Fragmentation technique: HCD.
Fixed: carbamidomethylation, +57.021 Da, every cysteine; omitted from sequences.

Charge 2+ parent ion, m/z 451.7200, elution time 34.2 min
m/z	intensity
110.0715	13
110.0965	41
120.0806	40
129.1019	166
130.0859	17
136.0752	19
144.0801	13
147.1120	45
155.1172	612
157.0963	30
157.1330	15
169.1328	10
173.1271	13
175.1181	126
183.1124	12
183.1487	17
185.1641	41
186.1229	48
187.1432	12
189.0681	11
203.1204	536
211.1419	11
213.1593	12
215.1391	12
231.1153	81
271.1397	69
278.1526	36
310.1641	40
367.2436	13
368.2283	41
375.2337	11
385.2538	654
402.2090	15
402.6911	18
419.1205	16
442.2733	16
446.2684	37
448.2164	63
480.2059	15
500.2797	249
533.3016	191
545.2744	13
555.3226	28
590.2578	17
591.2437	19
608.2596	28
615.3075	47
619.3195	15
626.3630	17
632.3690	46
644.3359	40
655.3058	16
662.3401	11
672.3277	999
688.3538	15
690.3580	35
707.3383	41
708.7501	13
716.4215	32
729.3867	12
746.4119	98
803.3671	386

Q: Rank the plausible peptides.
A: VMGDDPLR 99%

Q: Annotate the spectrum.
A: 175.1181 is y1, 183.1487 is internal PL-CO, 189.0681 is internal MG, 203.1204 is a2, 211.1419 is internal PL, 231.1153 is b2, 367.2436 is y3-H2O, 368.2283 is y3-NH3, 385.2538 is y3, 419.1205 is internal MGDD, 500.2797 is y4, 615.3075 is y5, 655.3058 is y6-NH3, 672.3277 is y6, 803.3671 is y7

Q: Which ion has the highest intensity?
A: The ion y6 gives the peak at m/z 672.3277; it corresponds to the last 6 residues (GDDPLR), charge 1+.

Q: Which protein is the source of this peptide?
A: Glycogen debranching enzyme (AGL, P35573), residues 462 to 469.